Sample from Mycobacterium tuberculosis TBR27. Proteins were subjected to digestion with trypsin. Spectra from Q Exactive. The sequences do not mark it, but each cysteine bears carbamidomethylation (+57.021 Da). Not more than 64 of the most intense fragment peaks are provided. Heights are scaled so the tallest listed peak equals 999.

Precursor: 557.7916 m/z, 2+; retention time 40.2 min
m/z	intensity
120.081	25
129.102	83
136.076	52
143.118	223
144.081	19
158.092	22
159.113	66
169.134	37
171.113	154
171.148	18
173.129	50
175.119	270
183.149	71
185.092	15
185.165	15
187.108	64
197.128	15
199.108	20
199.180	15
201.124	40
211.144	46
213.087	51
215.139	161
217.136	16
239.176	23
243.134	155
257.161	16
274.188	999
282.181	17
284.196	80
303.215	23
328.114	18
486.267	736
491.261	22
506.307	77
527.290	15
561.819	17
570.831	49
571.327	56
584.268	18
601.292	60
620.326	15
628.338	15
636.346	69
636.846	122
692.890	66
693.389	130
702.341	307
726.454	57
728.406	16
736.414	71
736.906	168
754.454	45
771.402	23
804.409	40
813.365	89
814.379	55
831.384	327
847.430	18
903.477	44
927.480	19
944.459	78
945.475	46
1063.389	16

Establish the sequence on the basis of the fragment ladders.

Precursor m/z 557.7916, charge 2+, neutral mass 1113.569 Da.

Starting from water plus a proton (19.018), the y series reads from the C-terminus:
y1 175.119: +156.101 = R
y2 274.188: +99.069 = V
y4 486.267: +212.079 = possibly D + P (order not shown)
y5 601.292: +115.025 = D
y6 702.341: +101.049 = T
y7 831.384: +129.043 = E
y8 944.459: +113.075 = L/I
End of the y ladder to MH+: 170.12 = possibly A + V, or G + L/I (order not shown)

b series, read from the N-terminus, beginning at a proton (1.007):
b2 171.113: +170.106 = possibly A + V, or G + L/I (order not shown)
b3 284.196: +113.083 = L/I

Together the steps give [170.106 Da]LETD[212.079 Da]VR, with each open stretch written as its mass. L = Leu or Ile.

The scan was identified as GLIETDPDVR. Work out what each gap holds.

- GL: calculated 170.106, observed 170.106
- PD: calculated 212.080, observed 212.079
Peptide mass: 1113.567 Da (calculated).

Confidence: very high, 99%
Ions assigned: a2 (143.118); y1-NH3 (158.092); b2 (171.113); y1 (175.119); int DP-CO (185.092); int DP (213.087); int IE-CO (215.139); int IE (243.134); y2-NH3 (257.161); y2 (274.188); b3 (284.196); int DPD (328.114); y4 (486.267); y5-NH3 (584.268); y5 (601.292); y6 (702.341); y7-H2O (813.365); y7-H2O 13C (814.379); y7 (831.384); y8 (944.459); y8 13C (945.475)